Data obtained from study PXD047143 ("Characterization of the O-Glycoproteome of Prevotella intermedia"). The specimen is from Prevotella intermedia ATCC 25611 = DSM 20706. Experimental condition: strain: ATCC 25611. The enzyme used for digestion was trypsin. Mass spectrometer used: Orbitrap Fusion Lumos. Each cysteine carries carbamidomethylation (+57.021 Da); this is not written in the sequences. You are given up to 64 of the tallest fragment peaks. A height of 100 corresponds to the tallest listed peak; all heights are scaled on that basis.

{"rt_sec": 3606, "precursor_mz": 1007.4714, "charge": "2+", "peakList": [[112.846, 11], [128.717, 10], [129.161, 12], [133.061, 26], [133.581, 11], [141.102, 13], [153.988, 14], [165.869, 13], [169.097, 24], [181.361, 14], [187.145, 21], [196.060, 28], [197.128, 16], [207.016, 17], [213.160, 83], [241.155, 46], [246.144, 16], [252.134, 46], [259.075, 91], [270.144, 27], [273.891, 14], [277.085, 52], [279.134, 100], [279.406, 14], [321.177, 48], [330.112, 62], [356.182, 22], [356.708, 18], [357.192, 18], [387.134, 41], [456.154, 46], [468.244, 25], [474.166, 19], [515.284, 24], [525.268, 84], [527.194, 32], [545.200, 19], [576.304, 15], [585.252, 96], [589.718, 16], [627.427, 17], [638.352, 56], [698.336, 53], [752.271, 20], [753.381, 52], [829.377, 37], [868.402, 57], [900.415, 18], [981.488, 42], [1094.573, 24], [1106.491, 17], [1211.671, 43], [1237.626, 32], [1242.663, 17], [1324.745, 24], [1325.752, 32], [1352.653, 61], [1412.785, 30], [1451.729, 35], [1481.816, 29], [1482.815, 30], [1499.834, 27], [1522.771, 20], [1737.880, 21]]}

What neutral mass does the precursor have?
2012.928 Da, where the mass equals 2 times (m/z − 1.00728).

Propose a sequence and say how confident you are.
1. EM[Oxidation]AGSAVDE[Methyl]LLDDLGFSSK (fairly confident)

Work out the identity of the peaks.
b2-H2O = 259.075 | b2 = 277.085 | y3 = 321.177 | b3-H2O = 330.112 | b4-H2O = 387.134 | y4 = 468.244 | b5-H2O = 474.166 | y5 = 525.268 | b6-H2O = 545.200 | y6 = 638.352 | y7 = 753.381 | y8 = 868.402 | y9 = 981.488 | y10 = 1094.573 | y11 = 1237.626 | y12 = 1352.653 | y13 = 1451.729 | y14 = 1522.771 | y17 = 1737.880

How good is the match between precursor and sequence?
The expected m/z is 1007.4697, making the error +1.7 ppm.

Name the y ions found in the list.
y3, y4, y5, y6, y7, y8, y9, y10, y11, y12, y13, y14 and y17.

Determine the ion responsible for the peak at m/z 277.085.
The annotation at m/z 277.085 is b2, which stands for the first 2 residues (EM), charge 1+.